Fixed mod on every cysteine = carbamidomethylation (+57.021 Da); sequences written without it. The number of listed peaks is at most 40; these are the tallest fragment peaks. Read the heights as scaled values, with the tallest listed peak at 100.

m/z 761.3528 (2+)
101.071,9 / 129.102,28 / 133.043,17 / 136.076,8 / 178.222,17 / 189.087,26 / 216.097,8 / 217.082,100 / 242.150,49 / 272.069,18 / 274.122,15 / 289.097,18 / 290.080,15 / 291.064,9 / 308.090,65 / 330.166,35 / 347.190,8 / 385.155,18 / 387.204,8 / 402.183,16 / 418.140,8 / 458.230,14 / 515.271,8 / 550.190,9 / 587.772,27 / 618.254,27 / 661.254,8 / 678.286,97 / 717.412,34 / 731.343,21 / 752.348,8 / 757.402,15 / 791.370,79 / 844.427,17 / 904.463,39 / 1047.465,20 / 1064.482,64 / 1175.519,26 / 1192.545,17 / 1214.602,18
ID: SEIQCIIKNQCE (prob. 99%)
Mods: only the fixed ones
Molecular formula: C61H104N18O23S2
Calculated mass: 1520.6963 Da
Precursor mass error: -3.5 ppm
Explained intensity: 84%
Cleavages seen: 8 of 11
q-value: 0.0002
Observed mass: 1520.691 Da
Termini: one end was not made by the enzyme
Peak assignments:
b2	217.082
y5	678.286
y6	791.370
y2	308.090
y8	1064.482
internal-IQ	242.150
y7	904.463
b3	330.166
b5	618.254
y9-H2O²⁺	587.772
y9-NH3	1175.519
a2	189.087
b6	731.343
y8-NH3	1047.465
b10	1214.602
internal-QC	289.097
y9	1192.545
b7	844.427
Imm-C(cam)	133.043
internal-IQC	402.183
y2-H2O	290.080
internal-CI	274.122
b4	458.230
Imm-Q	101.071
y4	550.190
y3-H2O	418.140
internal-IQCI	515.271
y5-NH3	661.254
prec-H2O²⁺	752.348
internal-CII	387.204

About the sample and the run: Conditions of this sample: run type: standard; material: synthetic tryptic peptide pool. The measurements used Orbitrap Fusion ETD as the mass spectrometer and HCD for fragmentation. Source: synthetic peptides.